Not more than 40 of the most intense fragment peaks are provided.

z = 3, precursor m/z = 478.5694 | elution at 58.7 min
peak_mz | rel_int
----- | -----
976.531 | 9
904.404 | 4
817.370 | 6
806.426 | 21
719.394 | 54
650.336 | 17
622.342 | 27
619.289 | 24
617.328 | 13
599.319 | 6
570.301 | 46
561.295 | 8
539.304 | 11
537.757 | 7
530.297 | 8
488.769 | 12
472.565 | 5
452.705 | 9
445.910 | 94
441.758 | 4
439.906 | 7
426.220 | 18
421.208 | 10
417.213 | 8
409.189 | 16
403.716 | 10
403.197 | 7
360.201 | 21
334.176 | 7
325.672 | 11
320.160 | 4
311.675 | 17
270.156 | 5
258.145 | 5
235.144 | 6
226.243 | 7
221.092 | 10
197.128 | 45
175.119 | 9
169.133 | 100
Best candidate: PVYGLSPT(+79.97)LNHR [very strong]
Modifications: phosphorylation on T8 | Elemental formula: C61H97N18O20P | Theoretical neutral mass: 1432.6864 Da | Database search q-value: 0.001 | Source protein: Filaggrin-like protein (PARCL, Q9C7W1)
Peak assignments: 175.119 -> y1, 426.220 -> y3, 539.304 -> y4, 270.156 -> y4++, 817.370 -> y6, 409.189 -> y6++, 904.404 -> y7, 452.705 -> y7++, 537.757 -> y9++, 619.289 -> y10++, 197.128 -> b2, 417.213 -> b4, 530.297 -> b5, 617.328 -> b6, 622.342 -> y5-H3PO4, 311.675 -> y5-H3PO4++, 719.394 -> y6-H3PO4, 360.201 -> y6-H3PO4++, 806.426 -> y7-H3PO4, 403.716 -> y7-H3PO4++, 976.531 -> y9-H3PO4, 488.769 -> y9-H3PO4++, 570.301 -> y10-H3PO4++, 599.319 -> b6-H2O, 169.133 -> a2, 445.910 -> precursor-H3PO4+++, 472.565 -> precursor-H2O+++, 221.092 -> int(YG), 258.145 -> int(GLS), 320.160 -> int(VYG), 334.176 -> int(YGL), 421.208 -> int(YGLS)

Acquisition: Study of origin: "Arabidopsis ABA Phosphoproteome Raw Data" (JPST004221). Organism: Arabidopsis thaliana. Sample details: strain: Col-0; genotype: wild type; material: root; treatment: abscisic acid (ABA); dose: 50 µM; time: 0 min; extract: phosphopeptide enrichment (HAMMOC). Protease used: trypsin. Data were collected with HCD fragmentation on Q Exactive.